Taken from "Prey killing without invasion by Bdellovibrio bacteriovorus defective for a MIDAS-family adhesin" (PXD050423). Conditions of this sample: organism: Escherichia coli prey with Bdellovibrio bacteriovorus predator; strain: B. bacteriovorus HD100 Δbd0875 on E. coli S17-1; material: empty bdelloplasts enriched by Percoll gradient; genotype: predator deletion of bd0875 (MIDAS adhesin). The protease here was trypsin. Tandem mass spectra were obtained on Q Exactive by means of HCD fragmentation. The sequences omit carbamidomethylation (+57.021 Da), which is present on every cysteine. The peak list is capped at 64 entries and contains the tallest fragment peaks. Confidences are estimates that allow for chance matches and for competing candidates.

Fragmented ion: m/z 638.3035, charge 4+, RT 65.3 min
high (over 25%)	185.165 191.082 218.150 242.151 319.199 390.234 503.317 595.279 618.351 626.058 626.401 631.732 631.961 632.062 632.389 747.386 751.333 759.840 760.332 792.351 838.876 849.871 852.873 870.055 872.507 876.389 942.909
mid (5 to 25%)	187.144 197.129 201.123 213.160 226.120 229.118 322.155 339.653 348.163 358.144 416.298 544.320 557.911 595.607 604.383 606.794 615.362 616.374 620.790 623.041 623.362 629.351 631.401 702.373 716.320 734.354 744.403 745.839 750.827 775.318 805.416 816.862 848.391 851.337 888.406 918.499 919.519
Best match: YWDDRDTPRPESWVEDIATAK 99%
Mass error: +1.0 ppm; Backbone bonds with an ion: 11 of 20; Neutral mass: 2549.185 Da; Residues the ladder does not order: Y1-W2, D3-D6, T7-E11, A20-K21
Peak assignments: 747.39 [y7] | 759.84 [b12++] | 319.20 [y3] | 852.87 [b13++] | 618.35 [y6] | 218.15 [y2] | 503.32 [y5] | 390.23 [y4] | 751.33 [b12-NH3++] | 716.32 [b11++] | 201.12 [y2-NH3] | 750.83 [b12-H2O++] | 734.35 [y19+++] | 851.34 [b6] | 322.16 [a2]